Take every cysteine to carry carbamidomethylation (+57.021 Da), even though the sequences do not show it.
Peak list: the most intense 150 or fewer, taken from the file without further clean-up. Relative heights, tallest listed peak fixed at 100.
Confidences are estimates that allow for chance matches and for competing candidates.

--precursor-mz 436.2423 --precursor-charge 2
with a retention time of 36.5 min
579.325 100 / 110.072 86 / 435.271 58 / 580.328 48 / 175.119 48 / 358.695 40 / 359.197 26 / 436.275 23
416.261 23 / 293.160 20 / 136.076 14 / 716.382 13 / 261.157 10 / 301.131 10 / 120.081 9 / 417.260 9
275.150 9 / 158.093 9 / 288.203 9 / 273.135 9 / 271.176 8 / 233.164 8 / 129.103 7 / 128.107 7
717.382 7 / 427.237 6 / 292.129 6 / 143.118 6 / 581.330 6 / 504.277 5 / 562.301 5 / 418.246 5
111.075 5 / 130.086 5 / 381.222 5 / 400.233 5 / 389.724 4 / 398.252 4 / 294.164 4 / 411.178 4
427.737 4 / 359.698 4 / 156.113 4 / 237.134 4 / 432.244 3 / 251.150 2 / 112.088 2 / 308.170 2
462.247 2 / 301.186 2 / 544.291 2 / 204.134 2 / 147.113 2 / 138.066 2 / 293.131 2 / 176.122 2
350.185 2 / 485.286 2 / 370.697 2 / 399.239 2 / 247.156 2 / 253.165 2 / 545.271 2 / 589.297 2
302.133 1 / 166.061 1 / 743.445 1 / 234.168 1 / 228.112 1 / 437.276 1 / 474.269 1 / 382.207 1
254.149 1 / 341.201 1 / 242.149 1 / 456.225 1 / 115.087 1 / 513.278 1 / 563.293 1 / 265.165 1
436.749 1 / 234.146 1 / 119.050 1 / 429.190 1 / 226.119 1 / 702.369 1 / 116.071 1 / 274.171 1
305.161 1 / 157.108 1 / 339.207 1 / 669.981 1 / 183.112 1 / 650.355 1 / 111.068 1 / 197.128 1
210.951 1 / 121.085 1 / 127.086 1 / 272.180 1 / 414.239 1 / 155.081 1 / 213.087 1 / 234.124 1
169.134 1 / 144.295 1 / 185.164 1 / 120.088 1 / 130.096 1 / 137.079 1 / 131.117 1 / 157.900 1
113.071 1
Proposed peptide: [Acetyl]-LHYQLR
Estimated confidence: near certain
Modifications: acetylation on the N-terminus
Intensity explained: 69%
Protein match: Golgi phosphoprotein 3 (GOLPH3, Q9H4A6)
Protein's organism: Homo sapiens
Precursor neutral mass: 870.470 Da
Order not shown by the fragments: none
Identified fragments:
110.072: H immonium
111.075: H immonium iso1
112.088: R-NH3 immonium
128.107: a1
136.076: Y immonium
137.079: Y immonium iso1
157.108: y1-H2O
158.093: y1-NH3
175.119: y1
176.122: y1 iso1
242.149: internal QL
265.165: a2
271.176: y2-NH3
272.180: y2-NH3 iso1
273.135: internal HY-CO
275.150: b2-H2O
288.203: y2
292.129: internal YQ
293.131: internal YQ iso1
293.160: b2
294.164: b2 iso1
301.131: internal HY
302.133: internal HY iso1
350.185: y5-NH3++
358.695: y5++
359.197: y5++ iso1
359.698: y5++ iso2
398.252: y3-H2O
399.239: y3-NH3
416.261: y3
427.237: parent-H2O++
427.737: parent-H2O++ iso1
429.190: internal HYQ
456.225: b3
562.301: y4-NH3
579.325: y4
580.328: y4 iso1
581.330: y4 iso2
716.382: y5
717.382: y5 iso1

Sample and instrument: The sample was sourced from Homo sapiens. Proteins were digested with trypsin. Fragmentation: HCD.